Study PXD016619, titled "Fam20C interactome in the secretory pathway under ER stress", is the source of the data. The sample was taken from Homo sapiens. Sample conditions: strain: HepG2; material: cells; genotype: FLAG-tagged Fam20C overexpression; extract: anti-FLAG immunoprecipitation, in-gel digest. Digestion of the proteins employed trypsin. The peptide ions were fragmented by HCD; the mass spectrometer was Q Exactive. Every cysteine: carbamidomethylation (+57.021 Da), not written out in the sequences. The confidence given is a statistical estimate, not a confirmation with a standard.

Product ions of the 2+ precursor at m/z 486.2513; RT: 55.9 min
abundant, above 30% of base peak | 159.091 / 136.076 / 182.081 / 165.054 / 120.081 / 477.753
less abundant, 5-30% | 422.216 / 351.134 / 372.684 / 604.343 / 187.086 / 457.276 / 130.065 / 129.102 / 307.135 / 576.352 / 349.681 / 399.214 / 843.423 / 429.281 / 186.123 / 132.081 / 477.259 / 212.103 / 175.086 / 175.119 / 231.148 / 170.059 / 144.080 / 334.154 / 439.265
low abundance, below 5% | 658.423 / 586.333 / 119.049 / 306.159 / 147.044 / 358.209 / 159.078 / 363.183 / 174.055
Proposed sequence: KGTAVFWY
Probability: 99%
PTMs: none | Theoretical neutral mass: 970.4913 Da | Share of listed intensity explained: 51% | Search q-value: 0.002 | Residues the ladder does not order: K1-G2, T3-A4
Assigned peaks: 120.081 immonium F, 136.076 immonium Y, 159.091 immonium W, 182.081 y1, 186.123 b2, 306.159 FW-CO internal, 334.154 FW internal, 358.209 b4, 429.281 a5, 439.265 b5-H2O, 457.276 b5, 576.352 a6, 586.333 b6-H2O, 604.343 b6